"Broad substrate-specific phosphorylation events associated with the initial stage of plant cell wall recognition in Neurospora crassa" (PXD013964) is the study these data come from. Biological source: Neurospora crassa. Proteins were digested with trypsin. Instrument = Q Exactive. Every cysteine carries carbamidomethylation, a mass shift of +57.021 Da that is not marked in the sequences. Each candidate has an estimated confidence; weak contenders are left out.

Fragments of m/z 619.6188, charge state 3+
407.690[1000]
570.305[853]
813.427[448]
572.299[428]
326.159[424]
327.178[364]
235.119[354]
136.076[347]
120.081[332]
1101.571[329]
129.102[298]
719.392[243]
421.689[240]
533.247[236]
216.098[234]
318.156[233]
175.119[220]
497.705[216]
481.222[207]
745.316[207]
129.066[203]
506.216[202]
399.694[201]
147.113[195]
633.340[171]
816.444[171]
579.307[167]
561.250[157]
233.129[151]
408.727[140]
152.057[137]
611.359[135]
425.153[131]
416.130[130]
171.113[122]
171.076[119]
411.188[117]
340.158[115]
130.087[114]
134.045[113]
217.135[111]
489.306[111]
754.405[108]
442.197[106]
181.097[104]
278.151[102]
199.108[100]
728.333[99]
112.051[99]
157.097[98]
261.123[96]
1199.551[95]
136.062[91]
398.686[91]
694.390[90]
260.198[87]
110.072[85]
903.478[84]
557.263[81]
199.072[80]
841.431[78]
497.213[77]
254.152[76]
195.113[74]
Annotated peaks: y1-H2O 129.102; y6 719.392; b5-H3PO4 533.247; b2 216.098; y1 147.113; y7 816.444; y7^2 408.727; y1-NH3 130.087; y4 489.306; y2 260.198; imm(H) 110.072; y8 903.478; b2-NH3 199.072
Leading candidate: TNPHT(ph)PPESPTETQIK
Confidence: 0.90
Other candidates: none in contention
Molecular formula: C76H122N21O31P
Monoisotopic mass: 1855.8353 Da
Error: -0.4 ppm
Matched intensity: 17%
Cleavages seen: 7 of 15
Source protein: HAD-superfamily hydrolase (cut-1, V5IM63)
Protein's organism: Neurospora crassa
Measured neutral mass: 1855.835 Da